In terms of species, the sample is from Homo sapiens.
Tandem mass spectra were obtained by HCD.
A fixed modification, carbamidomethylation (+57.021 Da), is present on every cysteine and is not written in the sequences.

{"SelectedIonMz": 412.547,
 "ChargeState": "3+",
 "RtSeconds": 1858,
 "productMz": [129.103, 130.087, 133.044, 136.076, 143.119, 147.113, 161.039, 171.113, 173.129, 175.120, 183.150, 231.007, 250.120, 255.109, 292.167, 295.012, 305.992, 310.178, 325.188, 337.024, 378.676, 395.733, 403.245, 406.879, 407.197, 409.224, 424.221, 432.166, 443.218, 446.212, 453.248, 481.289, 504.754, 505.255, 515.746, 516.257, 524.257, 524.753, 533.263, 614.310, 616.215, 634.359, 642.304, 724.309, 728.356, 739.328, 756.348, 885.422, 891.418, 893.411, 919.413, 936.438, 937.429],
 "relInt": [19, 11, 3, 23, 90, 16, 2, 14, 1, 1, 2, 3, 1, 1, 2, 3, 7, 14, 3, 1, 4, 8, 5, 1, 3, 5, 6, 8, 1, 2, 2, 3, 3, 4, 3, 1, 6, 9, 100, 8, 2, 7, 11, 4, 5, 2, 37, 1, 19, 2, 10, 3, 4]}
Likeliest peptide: LGCDRPINYK
Confidence in the match: 99%
Modified residues: only the fixed ones | Theoretical neutral mass: 1234.6128 Da | Protein: Prostaglandin reductase 3 (PTGR3, Q8N4Q0) | Organism: Homo sapiens | Order not shown by the fragments: L1-G2, P6-I7
Interpreted peaks: 147.113 y1 | 310.178 y2 | 424.221 y3 | 634.359 y5 | 395.733 y6++ | 453.248 y7++ | 533.263 y8++ | 171.113 b2 | 129.103 y1-H2O | 130.087 y1-NH3 | 292.167 y2-H2O | 407.197 y3-NH3 | 524.257 y8-H2O++ | 524.753 y8-NH3++ | 143.119 a2 | 325.188 internal PIN | 432.166 internal CDR | 481.289 internal RPIN | 133.044 Imm-C(cam) | 136.076 Imm-Y